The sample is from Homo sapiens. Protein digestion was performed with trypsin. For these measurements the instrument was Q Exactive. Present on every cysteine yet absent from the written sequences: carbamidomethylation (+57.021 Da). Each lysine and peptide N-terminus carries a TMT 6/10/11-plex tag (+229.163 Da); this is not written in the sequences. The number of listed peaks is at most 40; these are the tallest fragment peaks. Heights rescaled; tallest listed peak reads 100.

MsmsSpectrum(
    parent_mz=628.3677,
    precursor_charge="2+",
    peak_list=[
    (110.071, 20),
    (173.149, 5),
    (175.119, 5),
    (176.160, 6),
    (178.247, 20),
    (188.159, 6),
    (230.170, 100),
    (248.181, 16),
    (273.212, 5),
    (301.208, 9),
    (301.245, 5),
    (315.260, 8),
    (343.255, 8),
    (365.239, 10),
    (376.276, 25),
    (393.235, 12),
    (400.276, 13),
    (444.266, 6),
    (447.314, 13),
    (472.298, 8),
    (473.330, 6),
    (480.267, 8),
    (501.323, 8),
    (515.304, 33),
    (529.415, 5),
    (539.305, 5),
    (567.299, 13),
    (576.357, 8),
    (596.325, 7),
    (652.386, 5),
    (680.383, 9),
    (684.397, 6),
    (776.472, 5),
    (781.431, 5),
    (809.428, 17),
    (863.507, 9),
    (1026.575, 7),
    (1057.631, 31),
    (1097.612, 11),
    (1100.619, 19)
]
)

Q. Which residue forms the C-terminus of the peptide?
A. Lysine, i.e. K.

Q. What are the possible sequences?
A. YSSLEAK
How sure: 99%
Close rivals: nothing close

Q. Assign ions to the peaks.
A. {"y1 +K": 376.28, "y2 +A": 447.31, "y3 +E": 576.36, "y5 +SL": 776.47, "y6 +S": 863.51, "b1 +Y": 393.24, "b2 +S": 480.27, "b3 +S": 567.30, "b4 +L": 680.38, "b5 +E": 809.43, "a1": 365.24, "a3": 539.31, "a4": 652.39, "a5": 781.43, "tag ion": 230.17}

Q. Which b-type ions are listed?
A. b1, b2, b3, b4 and b5.

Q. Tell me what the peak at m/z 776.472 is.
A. At m/z 776.472: y5, corresponding to the last 5 residues (SLEAK), charge 1+.

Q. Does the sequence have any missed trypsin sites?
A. No missed cleavages.

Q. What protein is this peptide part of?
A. TBC1 domain family member 2B (TBC1D2B, Q9UPU7), residues 528 to 534.